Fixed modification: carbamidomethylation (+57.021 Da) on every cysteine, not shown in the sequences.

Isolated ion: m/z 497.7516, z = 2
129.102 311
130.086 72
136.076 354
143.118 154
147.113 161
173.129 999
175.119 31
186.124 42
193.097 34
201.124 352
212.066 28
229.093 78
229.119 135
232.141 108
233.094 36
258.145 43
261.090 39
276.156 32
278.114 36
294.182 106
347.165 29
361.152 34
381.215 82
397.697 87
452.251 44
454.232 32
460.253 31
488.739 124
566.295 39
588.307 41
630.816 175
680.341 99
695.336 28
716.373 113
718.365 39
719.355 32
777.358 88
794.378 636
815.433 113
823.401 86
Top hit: SLNNNASFK, probability 0.99
Elemental formula: C42H67N13O15 | Monoisotopic mass: 993.4880 Da | Matched intensity: 62% | Backbone bonds with an ion: 8 of 8 | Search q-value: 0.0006 | Protein match: Uncharacterized protein (DDB_G0272502, Q8T268) | Protein positions: 176-184 | Species: Dictyostelium discoideum | Precursor neutral mass: 993.489 Da
Fragment annotation: {"129.102": "y1-H2O", "130.086": "y1-NH3", "147.113": "y1", "173.129": "a2", "201.124": "b2", "229.093": "internal-NN", "294.182": "y2", "381.215": "y3", "397.697": "y7++", "452.251": "y4", "454.232": "y8++", "566.295": "y5", "680.341": "y6", "777.358": "y7-NH3", "794.378": "y7"}

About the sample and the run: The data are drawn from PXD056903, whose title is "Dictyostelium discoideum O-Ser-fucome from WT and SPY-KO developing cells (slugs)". Taxonomy: Dictyostelium discoideum. Conditions of this sample: strain: AX3; genotype: wild type; treatment: immunoprecipitation with anti-O-Ser-fucose antibody; extract: anti-FOS immunoprecipitate. The enzyme used for digestion was trypsin. Spectra from Q Exactive Plus, fragmentation method HCD.